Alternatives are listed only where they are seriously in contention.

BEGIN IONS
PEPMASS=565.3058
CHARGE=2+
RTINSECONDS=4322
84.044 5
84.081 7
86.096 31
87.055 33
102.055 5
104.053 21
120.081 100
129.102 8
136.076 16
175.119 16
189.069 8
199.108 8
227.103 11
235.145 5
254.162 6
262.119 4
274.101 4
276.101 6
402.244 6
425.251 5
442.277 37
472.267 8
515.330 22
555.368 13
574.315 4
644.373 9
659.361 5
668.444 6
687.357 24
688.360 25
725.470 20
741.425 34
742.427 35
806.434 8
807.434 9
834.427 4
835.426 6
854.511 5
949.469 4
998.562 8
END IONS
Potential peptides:
#1 MGSEGLIPGLR [almost certain, 99%]
Calculated monoisotopic mass: 1128.5961 Da; Precursor mass error: +0.8 ppm; Bonds covered: 7 of 10; Source protein: Small ribosomal subunit protein uS14 (rpsZ, P56021); Taxon: Helicobacter pylori; Order not shown by the fragments: P8-L10
Annotated peaks: {"y1": 175.119, "y4": 442.277, "y6": 668.444, "y7": 725.470, "y8": 854.511, "y10": 998.562, "b2": 189.069, "b3": 276.101, "y4-NH3": 425.251, "int. GSE": 274.101, "imm(E-H2O)": 84.044, "imm(L/I)": 86.096, "imm(E)": 102.055, "imm(M)": 104.053}

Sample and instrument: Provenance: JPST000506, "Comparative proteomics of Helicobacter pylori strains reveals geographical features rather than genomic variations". Sample details: organism: Helicobacter pylori. The protease used was trypsin.